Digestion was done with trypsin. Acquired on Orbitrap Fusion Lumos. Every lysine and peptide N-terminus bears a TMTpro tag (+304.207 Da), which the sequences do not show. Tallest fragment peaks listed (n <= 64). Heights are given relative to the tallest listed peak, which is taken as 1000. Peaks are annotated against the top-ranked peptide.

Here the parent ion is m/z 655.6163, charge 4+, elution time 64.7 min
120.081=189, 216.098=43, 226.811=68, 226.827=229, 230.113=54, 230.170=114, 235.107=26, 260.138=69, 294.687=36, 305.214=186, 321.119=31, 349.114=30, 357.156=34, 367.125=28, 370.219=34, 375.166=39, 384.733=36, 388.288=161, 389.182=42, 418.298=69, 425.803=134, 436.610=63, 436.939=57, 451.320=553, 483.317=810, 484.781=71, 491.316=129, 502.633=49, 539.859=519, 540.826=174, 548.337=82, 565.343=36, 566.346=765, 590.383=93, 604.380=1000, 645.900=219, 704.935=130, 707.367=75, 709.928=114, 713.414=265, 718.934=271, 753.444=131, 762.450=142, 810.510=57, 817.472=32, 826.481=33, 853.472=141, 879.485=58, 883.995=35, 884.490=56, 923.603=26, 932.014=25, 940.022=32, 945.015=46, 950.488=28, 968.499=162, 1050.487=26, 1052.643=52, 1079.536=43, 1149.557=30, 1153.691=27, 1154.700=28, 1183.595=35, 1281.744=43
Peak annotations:
* 120.081 = imm. F
* 216.098 = int. QS
* 230.113 = int. TQ
* 305.214 = tag ion
* 418.298 = b1
* 425.803 = b2(2+)
* 451.320 = y1
* 483.317 = b3(2+)
* 539.859 = b4(2+)
* 548.337 = y2-H2O
* 566.346 = y2
* 604.380 = b5(2+)
* 645.900 = b6-H2O(2+)
* 709.928 = b7-H2O(2+)
* 713.414 = y3
* 718.934 = b7(2+)
* 753.444 = b8-H2O(2+)
* 762.450 = b8(2+)
* 817.472 = b9-H2O(2+)
* 826.481 = b9(2+)
* 853.472 = y5
* 883.995 = b10(2+)
* 884.490 = b10(2+) 13C
* 945.015 = b12-H2O(2+)
* 950.488 = y6-H2O
* 968.499 = y6
* 1079.536 = y7-NH3
* 1183.595 = y8
Ranked matches: {"LKDLETQSQDGT[-18.0106]FDK": "85%"}
Mass error: -0.5 ppm
Share of listed intensity explained: 73%